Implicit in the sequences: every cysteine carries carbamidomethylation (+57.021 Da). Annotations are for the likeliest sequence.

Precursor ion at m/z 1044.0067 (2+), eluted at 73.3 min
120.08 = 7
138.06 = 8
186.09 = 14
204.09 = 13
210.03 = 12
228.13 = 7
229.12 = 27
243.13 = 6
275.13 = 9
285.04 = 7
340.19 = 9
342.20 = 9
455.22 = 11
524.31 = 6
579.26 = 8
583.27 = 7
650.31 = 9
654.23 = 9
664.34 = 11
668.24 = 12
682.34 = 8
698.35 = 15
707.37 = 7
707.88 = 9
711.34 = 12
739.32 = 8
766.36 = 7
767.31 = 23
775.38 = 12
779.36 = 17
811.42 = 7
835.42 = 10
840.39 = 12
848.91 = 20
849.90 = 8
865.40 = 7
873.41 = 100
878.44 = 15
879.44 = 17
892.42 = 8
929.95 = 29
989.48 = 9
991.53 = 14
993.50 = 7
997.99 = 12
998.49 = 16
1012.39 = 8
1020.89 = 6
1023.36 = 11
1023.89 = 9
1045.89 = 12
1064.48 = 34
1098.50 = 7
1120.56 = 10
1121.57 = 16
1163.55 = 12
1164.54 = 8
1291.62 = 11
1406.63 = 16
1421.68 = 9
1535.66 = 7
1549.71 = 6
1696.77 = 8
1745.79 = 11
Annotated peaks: 229.12 is b2 | 340.19 is int(ELP) | 342.20 is b3 | 455.22 is int(PLED) | 579.26 is y5 | 583.27 is int(PLEDQ) | 650.31 is y6 | 682.34 is int(PLEDQV) | 873.41 is y16²⁺ | 892.42 is y8 | 929.95 is y17²⁺ | 1064.48 is y10 | 1163.55 is y11 | 1291.62 is y12 | 1406.63 is y13 | 1535.66 is y14 | 1745.79 is y16
Call: VELPLEDQVGDLEASSEEK 99%
PTMs: none; Formula: C88H143N21O37; Calculated mass: 2085.9954 Da; Error: +1.7 ppm; Share of listed intensity explained: 39%; Bond coverage: 10 of 18; Source protein: A-kinase anchor protein 12 (Akap12, Q5QD51); Order taken from the database: V1-E2, P4-L5, G10-D11, L12-E13, S15-K19

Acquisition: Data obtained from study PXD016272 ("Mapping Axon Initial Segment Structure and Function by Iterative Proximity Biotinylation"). Sampled organism(s): Rattus norvegicus. Biotin-treated DIV14 neurons expressing BirA* fusions; streptavidin bead capture, on-bead reduction, alkylation and trypsin digestion, C18 ZipTip cleanup; nanoLC on 15-cm EasySpray C18, 90-min gradient, Q Exactive Plus data-dependent top-10 HCD, spectral counting. Recorded for this sample: strain: Sprague-Dawley; material: primary hippocampal neurons; extract: streptavidin pull-down of biotinylated proteins. Cleavage enzyme: trypsin. Acquired with HCD fragmentation.